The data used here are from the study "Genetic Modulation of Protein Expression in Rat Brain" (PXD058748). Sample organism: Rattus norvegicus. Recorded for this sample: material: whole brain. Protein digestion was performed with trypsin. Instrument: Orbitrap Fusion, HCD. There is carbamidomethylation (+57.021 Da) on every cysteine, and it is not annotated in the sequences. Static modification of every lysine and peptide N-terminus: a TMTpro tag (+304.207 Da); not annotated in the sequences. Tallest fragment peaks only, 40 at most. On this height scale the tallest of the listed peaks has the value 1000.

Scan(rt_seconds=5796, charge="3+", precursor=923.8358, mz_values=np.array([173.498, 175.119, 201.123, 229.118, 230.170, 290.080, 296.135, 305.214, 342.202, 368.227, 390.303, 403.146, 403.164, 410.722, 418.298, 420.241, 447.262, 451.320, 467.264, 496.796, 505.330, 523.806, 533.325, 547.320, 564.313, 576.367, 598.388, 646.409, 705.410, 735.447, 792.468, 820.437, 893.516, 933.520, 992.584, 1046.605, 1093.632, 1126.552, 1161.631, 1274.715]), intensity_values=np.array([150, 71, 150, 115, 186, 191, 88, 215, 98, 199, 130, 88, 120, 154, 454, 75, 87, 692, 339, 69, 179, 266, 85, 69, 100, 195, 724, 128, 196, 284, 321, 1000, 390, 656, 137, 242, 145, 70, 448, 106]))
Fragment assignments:
mz,ion
451.320,y1
598.388,y2
735.447,y3
368.227,y3++
792.468,y4
893.516,y5
447.262,y5++
992.584,y6
496.796,y6++
1093.632,y7
547.320,y7++
418.298,b1
505.330,b2
576.367,b3
705.410,b4
820.437,b5
933.520,b6
1046.605,b7
1161.631,b8
1274.715,b9
390.303,a1
201.123,int. TV
229.118,int. DL
290.080,int. CE
296.135,int. TGH
342.202,int. DLI
403.146,int. SAED
403.164,int. LCE
305.214,cleaved tag
Leading candidate: ISAEDLIDLCELTVTGHFK
How sure: high
Other contenders: -
Chemical formula: C111[13C]14H203N25[15N]4O38S
Matched intensity: 83%
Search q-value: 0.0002
Neutral mass: 2768.486 Da
Residues the ladder does not order: C10-L12